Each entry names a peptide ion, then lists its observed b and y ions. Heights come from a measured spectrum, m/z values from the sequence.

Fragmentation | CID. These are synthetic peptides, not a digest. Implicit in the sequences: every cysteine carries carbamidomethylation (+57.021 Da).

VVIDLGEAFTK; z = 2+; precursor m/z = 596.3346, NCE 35
199.144 24 b2
248.160 6 y2
312.228 8 b3
383.211 1 y7^2
395.229 11 y3
427.255 26 b4
466.266 14 y4
497.266 32 y9^2
540.339 35 b5
546.800 2 y10^2
652.330 66 y6
726.403 7 b7
765.414 15 y7
797.440 9 b8
880.441 37 y8
944.509 7 b9
993.525 100 y9
1045.556 4 b10
1092.594 2 y10

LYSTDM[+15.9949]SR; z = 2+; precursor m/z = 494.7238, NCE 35
175.119 1 y1
262.151 2 y2
277.155 32 b2
313.134 1 y5^2
356.650 2 y6^2
364.187 5 b3
409.186 3 y3
438.182 4 y7^2
465.234 1 b4
524.213 5 y4
580.261 2 b5
625.261 9 y5
712.293 100 y6
727.297 1 b6
814.329 1 b7
875.356 3 y7

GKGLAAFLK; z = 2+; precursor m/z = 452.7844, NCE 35
147.113 3 y1
186.124 23 b2
214.137 1 b5^2
239.655 1 y4^2
243.145 1 b3
260.197 2 y2
275.173 1 y5^2
323.190 1 b7^2
356.229 5 b4
360.226 1 y7^2
407.265 4 y3
424.274 4 y8^2
427.266 22 b5
478.302 6 y4
498.303 3 b6
549.340 17 y5
645.372 3 b7
662.424 10 y6
719.445 100 y7
758.456 10 b8

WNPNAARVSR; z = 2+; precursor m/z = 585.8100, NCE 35
175.119 13 y1
262.151 4 y2
294.682 1 y5^2
301.130 12 b2
330.201 2 y6^2
361.219 10 y3
387.222 1 y7^2
398.182 1 b3
405.704 3 b7^2
435.749 100 y8^2
492.770 28 y9^2
498.754 10 b9^2
512.225 6 b4
517.320 3 y4
588.358 1 y5
654.299 2 b6
659.395 6 y6
773.438 3 y7
810.401 17 b7
870.490 35 y8
909.469 6 b8
984.533 1 y9
996.501 29 b9

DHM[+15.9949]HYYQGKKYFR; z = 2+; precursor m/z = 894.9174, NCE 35
253.093 1 b2
322.187 1 y2
400.129 1 b3
485.251 3 y3
496.190 1 b7^2
537.187 1 b4
545.296 1 y8^2
613.346 4 y4
695.357 3 y10^2
700.251 1 b5
734.327 1 b11^2
741.441 1 y5
768.874 7 y11^2
798.462 4 y6
807.862 2 b12^2
837.404 54 y12^2
863.314 100 b6
926.521 3 y7
991.373 1 b7
1048.394 1 b8
1089.584 6 y8
1176.489 2 b9
1252.647 6 y9
1304.584 1 b10
1389.706 7 y10
1467.647 1 b11
1536.742 1 y11
1614.716 1 b12

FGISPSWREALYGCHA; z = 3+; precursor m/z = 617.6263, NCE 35
205.097 3 b2
227.114 1 y2
304.118 1 y5^2
318.181 4 b3
387.145 5 y3
396.179 1 y7^2
405.213 6 b4
444.166 5 y4
460.700 1 y8^2
466.243 1 b8^2
502.266 2 b5
530.764 1 b9^2
538.751 3 y9^2
566.283 8 b10^2
589.298 5 b6
607.229 8 y5
622.825 1 b11^2
631.790 1 y10^2
675.306 3 y11^2
704.356 4 b12^2
720.313 5 y6
723.833 76 y12^2
767.349 100 y13^2
775.377 1 b7
791.350 1 y7
823.891 29 y14^2
852.402 23 y15^2
881.412 1 b15^2
920.393 1 y8
931.478 1 b8
1060.521 1 b9
1131.558 1 b10
1244.642 1 b11
1349.606 1 y11

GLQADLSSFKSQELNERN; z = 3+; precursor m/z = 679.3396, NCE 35
266.627 1 y4^2
289.162 2 y2
299.171 6 b3
323.169 1 y5^2
370.208 5 b4
387.691 1 y6^2
418.204 4 y3
451.720 1 y7^2
485.235 5 b5
495.236 3 y8^2
524.277 3 b10^2
532.247 15 y4
559.283 14 y9^2
567.793 1 b11^2
598.320 15 b6
631.822 7 b12^2
632.818 11 y10^2
645.331 10 y5
685.352 3 b7
696.344 13 b13^2
719.850 52 y12^2
752.886 14 b14^2
772.384 4 b8
774.374 12 y6
776.392 31 y13^2
809.907 6 b15^2
833.905 45 y14^2
869.424 100 y15^2
874.429 5 b16^2
902.433 4 y7
919.452 3 b9
933.453 47 y16^2
952.479 26 b17^2
989.465 9 y8
1047.547 2 b10
1117.560 1 y9
1134.579 1 b11
1262.638 1 b12
1264.628 1 y10
1391.680 1 b13
1504.764 1 b14

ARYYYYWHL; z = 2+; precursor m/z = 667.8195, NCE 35
228.146 1 b2
269.161 21 y2
359.171 1 b5^2
391.187 1 y5^2
391.209 1 b3
455.240 7 y3
533.743 3 b7^2
554.250 10 y7^2
554.272 10 b4
602.272 100 b8^2
618.303 6 y4
632.301 3 y8^2
717.336 7 b5
781.367 2 y5
880.399 30 b6
944.430 1 y6
1066.478 75 b7
1107.493 3 y7
1203.537 1 b8

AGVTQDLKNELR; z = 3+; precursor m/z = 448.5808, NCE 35
129.066 2 b2
144.605 1 y2^2
175.119 1 y1
209.126 1 y3^2
228.134 5 b3
266.148 1 y4^2
288.203 2 y2
329.182 3 b4
330.195 3 y5^2
386.737 21 y6^2
417.246 1 y3
444.251 1 y7^2
457.241 1 b5
464.248 1 b9^2
508.280 13 y8^2
528.770 2 b10^2
531.289 5 y4
558.804 100 y9^2
572.267 5 b6
585.312 8 b11^2
608.338 55 y10^2
636.849 45 y11^2
659.383 1 y5
685.352 1 b7
772.468 1 y6
813.446 1 b8
887.495 1 y7
927.489 1 b9
1015.553 1 y8

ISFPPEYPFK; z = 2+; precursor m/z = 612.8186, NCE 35
201.123 2 b2
294.181 1 y2
348.192 4 b3
390.700 1 y6^2
391.234 4 y3
439.226 52 y7^2
445.245 3 b4
512.761 100 y8^2
542.297 1 b5
554.297 4 y4
556.277 2 y9^2
671.340 2 b6
683.340 1 y5
780.393 16 y6
834.403 4 b7
877.445 91 y7
931.456 1 b8
1024.514 14 y8
1078.524 1 b9
1111.546 4 y9

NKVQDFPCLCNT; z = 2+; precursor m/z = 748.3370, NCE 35
234.108 1 y2
243.145 3 b2
342.214 4 b3
394.139 9 y3
470.272 9 b4
495.229 1 b8^2
507.223 4 y4
551.771 1 b9^2
585.299 18 b5
631.786 4 b10^2
667.254 4 y5
688.808 20 b11^2
691.316 1 y11^2
732.367 85 b6
764.307 100 y6
829.420 3 b7
911.375 18 y7
989.451 7 b8
1026.402 14 y8
1102.535 19 b9
1154.460 6 y9
1253.529 13 y10
1262.566 10 b10
1376.609 1 b11

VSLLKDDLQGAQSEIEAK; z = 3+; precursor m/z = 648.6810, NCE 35
187.108 3 b2
218.150 13 y2
230.642 1 y4^2
271.189 1 b5^2
300.192 6 b3
338.679 1 y6^2
347.193 18 y3
386.216 4 b7^2
402.709 20 y7^2
413.276 23 b4
438.227 11 y8^2
442.758 14 b8^2
460.277 22 y4
466.738 16 y9^2
506.787 58 b9^2
530.767 36 y10^2
535.298 29 b10^2
541.371 24 b5
570.817 41 b11^2
587.309 9 y11^2
589.319 30 y5
634.846 73 b12^2
656.398 3 b6
676.351 97 y6
678.362 29 b13^2
702.336 4 y13^2
742.883 17 b14^2
766.384 24 y14^2
771.425 9 b7
799.425 24 b15^2
804.410 100 y7
822.926 36 y15^2
863.947 33 b16^2
875.447 15 y8
879.468 68 y16^2
884.509 39 b8
899.465 31 b17^2
922.984 22 y17^2
932.468 99 y9
1012.567 39 b9
1060.527 3 y10
1069.589 7 b10
1140.626 11 b11
1173.611 1 y11
1268.684 1 b12
1288.638 1 y12
1355.717 1 b13
1484.759 1 b14

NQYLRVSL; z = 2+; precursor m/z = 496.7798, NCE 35
132.102 1 y1
219.134 13 y2
237.655 1 y4^2
243.109 40 b2
318.202 6 y3
338.182 2 b5^2
375.729 1 y6^2
387.716 6 b6^2
406.172 24 b3
431.233 51 b7^2
439.758 8 y7^2
474.303 25 y4
519.256 7 b4
587.388 33 y5
675.357 10 b5
750.451 100 y6
774.426 18 b6
861.458 7 b7